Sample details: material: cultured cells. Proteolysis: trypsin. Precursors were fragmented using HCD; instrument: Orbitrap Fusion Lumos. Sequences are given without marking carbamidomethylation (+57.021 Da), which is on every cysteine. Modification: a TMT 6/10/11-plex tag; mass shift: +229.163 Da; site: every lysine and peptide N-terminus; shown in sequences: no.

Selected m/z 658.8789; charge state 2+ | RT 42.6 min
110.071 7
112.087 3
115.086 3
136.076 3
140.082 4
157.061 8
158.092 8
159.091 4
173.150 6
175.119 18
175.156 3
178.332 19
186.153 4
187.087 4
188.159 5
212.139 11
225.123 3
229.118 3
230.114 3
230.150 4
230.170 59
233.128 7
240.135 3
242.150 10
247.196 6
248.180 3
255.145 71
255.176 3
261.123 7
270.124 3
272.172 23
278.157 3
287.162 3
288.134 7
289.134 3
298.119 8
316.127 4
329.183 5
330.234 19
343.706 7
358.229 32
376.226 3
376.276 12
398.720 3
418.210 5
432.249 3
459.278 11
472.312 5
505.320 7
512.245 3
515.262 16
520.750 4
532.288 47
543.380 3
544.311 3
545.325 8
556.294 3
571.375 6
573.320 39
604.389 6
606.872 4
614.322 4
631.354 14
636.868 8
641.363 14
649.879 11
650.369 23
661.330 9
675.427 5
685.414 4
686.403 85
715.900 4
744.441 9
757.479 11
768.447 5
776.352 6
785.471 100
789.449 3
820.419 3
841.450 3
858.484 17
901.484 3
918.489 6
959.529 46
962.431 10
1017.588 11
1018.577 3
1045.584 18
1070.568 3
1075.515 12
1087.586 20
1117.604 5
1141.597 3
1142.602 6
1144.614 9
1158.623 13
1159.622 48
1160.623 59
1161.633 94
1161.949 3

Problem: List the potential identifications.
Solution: QTNLVPYPR
Est. probability: 99%

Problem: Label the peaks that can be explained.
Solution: R-NH3 immonium 112.087 | Y immonium 136.076 | y_1-NH3 158.092 | y_1 175.119 | whole tag 230.170 | internal PY-CO 233.128 | y_2-NH3 255.145 | internal PY 261.123 | y_2 272.172 | internal TNL 329.183 | a_1 330.234 | b_1 358.229 | y_3-NH3 418.210 | b_2 459.278 | y_4-NH3 515.262 | y_4 532.288 | a_3 545.325 | b_3-NH3 556.294 | b_3 573.320 | y_5 631.354 | precursor-H2O²⁺ 649.879 | precursor-NH3²⁺ 650.369 | b_4 686.403 | y_6 744.441 | a_5 757.479 | b_5-NH3 768.447 | b_5 785.471 | y_7-NH3 841.450 | y_7 858.484 | y_8 959.529 | a_7 1017.588 | b_7 1045.584

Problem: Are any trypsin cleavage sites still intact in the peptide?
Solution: Count: 0.

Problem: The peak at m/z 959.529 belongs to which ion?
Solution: That's y_8 at m/z 959.529, in other words the last 8 residues (TNLVPYPR), charge 1+.